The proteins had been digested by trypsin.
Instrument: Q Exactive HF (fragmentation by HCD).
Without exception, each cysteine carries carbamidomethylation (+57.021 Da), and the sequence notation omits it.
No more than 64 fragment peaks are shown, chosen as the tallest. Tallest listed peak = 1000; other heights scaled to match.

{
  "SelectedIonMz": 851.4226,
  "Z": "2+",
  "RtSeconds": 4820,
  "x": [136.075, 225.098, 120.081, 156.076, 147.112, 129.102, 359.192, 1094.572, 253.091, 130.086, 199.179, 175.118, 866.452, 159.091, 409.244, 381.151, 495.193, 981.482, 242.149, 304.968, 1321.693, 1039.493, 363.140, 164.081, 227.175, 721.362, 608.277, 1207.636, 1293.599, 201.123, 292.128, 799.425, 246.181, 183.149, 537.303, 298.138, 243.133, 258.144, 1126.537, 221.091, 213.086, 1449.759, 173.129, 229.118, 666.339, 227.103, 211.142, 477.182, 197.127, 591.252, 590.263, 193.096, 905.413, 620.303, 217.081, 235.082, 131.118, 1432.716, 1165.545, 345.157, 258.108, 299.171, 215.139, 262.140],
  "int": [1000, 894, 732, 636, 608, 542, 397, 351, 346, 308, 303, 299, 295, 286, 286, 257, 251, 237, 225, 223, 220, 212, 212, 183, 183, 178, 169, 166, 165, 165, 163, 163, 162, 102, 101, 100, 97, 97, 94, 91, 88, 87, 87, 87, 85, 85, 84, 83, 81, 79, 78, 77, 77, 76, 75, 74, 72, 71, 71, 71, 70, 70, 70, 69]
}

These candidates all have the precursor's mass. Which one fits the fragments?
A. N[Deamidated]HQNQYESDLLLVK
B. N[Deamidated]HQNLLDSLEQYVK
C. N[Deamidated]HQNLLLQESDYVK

Select B (N[Deamidated]HQNLLDSLEQYVK). The matched b and y ions number 8 for A, 18 for B and 14 for C.

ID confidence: confident, 99%
Identified fragments: y1-H2O = 129.10 | y1-NH3 = 130.09 | imm Y = 136.08 | y1 = 147.11 | SL-CO internal = 173.13 | LL-CO internal = 199.18 | SL internal = 201.12 | LE-CO internal = 215.14 | a2 = 225.10 | LL internal = 227.18 | LD internal = 229.12 | b2-H2O = 235.08 | LE internal = 243.13 | y2 = 246.18 | b2 = 253.09 | EQ internal = 258.11 | QY internal = 292.13 | b3-H2O = 363.14 | b3 = 381.15 | y3 = 409.24 | b4-H2O = 477.18 | b4 = 495.19 | y4 = 537.30 | b5-H2O = 590.26 | b5-NH3 = 591.25 | b5 = 608.28 | y5 = 666.34 | b6 = 721.36 | y7 = 866.45 | b8-H2O = 905.41 | y8 = 981.48 | y9 = 1094.57 | b10 = 1165.55 | y10 = 1207.64 | b11 = 1293.60 | y11 = 1321.69 | y12-NH3 = 1432.72 | y12 = 1449.76